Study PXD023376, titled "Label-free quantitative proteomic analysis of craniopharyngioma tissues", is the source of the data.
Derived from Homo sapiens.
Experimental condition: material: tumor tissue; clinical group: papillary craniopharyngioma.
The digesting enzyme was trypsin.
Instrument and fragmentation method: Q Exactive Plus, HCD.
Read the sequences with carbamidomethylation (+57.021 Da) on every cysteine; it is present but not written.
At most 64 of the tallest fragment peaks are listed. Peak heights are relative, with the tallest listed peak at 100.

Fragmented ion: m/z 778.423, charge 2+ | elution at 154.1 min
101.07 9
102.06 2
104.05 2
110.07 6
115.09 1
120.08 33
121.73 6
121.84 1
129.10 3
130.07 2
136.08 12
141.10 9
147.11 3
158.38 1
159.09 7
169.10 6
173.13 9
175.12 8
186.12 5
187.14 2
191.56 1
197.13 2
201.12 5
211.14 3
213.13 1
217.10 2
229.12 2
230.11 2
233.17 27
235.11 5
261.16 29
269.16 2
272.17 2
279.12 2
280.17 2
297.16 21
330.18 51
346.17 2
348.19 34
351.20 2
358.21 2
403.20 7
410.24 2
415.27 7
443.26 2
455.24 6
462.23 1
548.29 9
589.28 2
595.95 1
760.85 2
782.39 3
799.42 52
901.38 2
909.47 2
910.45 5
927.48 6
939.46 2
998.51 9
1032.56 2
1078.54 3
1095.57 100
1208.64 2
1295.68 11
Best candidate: LFSLPAQPLWNNR
Estimated probability: 0.99
Formula: C73H110N20O18
Calculated mass: 1554.8307 Da
Cleavages seen: 9 of 12
Organism: Homo sapiens
Neutral mass: 1554.831 Da
Peak annotations:
101.07 9 imm Q
102.06 2 ?
104.05 2 ?
110.07 6 ?
115.09 1 ?
120.08 33 imm F
121.73 6 ?
121.84 1 ?
129.10 3 ?
130.07 2 ?
136.08 12 ?
141.10 9 int(PA-CO)
147.11 3 ?
158.38 1 ?
159.09 7 imm W
169.10 6 int(PA)
173.13 9 int(SL-CO)
175.12 8 y(1)
186.12 5 ?
187.14 2 ?
191.56 1 ?
197.13 2 ?
201.12 5 int(SL)
211.14 3 int(LP)
213.13 1 ?
217.10 2 int(FS-H2O)
229.12 2 ?
230.11 2 ?
233.17 27 a(2)
235.11 5 int(FS)
261.16 29 b(2)
269.16 2 ?
272.17 2 ?
279.12 2 ?
280.17 2 ?
297.16 21 int(PAQ)
330.18 51 b(3)-H2O
346.17 2 ?
348.19 34 b(3)
351.20 2 ?
358.21 2 ?
403.20 7 y(3)
410.24 2 int(LPAQ)
415.27 7 ?
443.26 2 b(4)-H2O
455.24 6 ?
462.23 1 ?
548.29 9 y(9)++
589.28 2 y(4)
595.95 1 ?
760.85 2 ?
782.39 3 y(6)-NH3
799.42 52 y(6)
901.38 2 ?
909.47 2 ?
910.45 5 y(7)-NH3
927.48 6 y(7)
939.46 2 ?
998.51 9 y(8)
1032.56 2 ?
1078.54 3 y(9)-NH3
1095.57 100 y(9)
1208.64 2 y(10)
1295.68 11 y(11)